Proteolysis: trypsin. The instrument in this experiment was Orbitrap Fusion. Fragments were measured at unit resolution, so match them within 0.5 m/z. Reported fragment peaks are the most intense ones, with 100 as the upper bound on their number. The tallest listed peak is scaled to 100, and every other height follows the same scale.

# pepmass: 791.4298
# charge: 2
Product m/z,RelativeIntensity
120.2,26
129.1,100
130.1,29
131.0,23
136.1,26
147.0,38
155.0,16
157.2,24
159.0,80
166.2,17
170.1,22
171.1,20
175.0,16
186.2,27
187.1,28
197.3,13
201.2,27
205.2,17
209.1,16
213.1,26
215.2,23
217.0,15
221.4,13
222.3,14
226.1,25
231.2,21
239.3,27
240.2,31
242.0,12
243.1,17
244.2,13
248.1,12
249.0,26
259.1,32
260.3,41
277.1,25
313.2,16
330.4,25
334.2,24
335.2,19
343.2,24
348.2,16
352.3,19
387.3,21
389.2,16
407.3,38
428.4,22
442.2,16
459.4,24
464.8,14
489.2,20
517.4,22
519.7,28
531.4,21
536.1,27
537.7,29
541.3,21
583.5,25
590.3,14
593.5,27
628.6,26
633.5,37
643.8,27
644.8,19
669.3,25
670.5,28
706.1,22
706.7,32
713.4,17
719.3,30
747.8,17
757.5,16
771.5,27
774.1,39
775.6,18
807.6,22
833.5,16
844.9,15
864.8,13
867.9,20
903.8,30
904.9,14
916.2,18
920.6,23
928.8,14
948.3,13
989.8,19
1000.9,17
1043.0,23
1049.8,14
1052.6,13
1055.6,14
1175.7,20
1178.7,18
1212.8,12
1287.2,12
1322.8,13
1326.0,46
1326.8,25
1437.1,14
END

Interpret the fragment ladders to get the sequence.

From precursor m/z 791.4298 and charge 2+, the neutral mass comes to 1580.845 Da.

The y series goes from the C-terminus, and its starting value is water plus a proton (19.018):
y1 147.0: +128.0 = K/Q
y2 260.3: +113.3 = L/I
y3 407.3: +147.0 = F
y? 593.5: +186.2 = perhaps W, or A + D, or E + G, or S + V (order unknown)
y? 706.7: +113.2 = L/I
y? 807.6: +100.9 = T
y? 920.6: +113.0 = L/I
y? 1049.8: +129.2 = E
y? 1178.7: +128.9 = E
y? 1326.0: +147.3 = F
Remaining mass between the last y ion and MH+: 255.9 = maybe K/Q + K/Q

The b ladder begins at 1.007 (a proton) and is read from the N-terminus:
b? 775.6: +774.6 = a gap (residues unknown)
b? 1175.7: +400.1 = a gap (residues unknown)
b? 1322.8: +147.1 = F
Last b -> MH+ - H2O (whole peptide): 241.0 = perhaps K/Q + L/I (order unknown)

Putting the steps together: (255.9 Da)FEELTL(186.2 Da)FL(K/Q). This is not a full sequence. L stands for leucine or isoleucine, which have the same mass.

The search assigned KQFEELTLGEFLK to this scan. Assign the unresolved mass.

KQ weighs 256.154, for the gap of 255.9.
GE weighs 186.064, for the gap of 186.2.
The peptide's calculated mass is 1580.845 Da.

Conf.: high
Peaks accounted for:
mz,ion
147.0,y1
260.3,y2
407.3,y3
593.5,y5
706.7,y6
807.6,y7
920.6,y8
1049.8,y9
1178.7,y10
1326.0,y11
775.6,b6
1175.7,b10
1322.8,b11
129.1,y1-H2O
389.2,y3-H2O
239.3,b2-H2O
240.2,b2-NH3
387.3,b3-NH3
757.5,b6-H2O
120.2,F immonium
1326.8,y11 M+1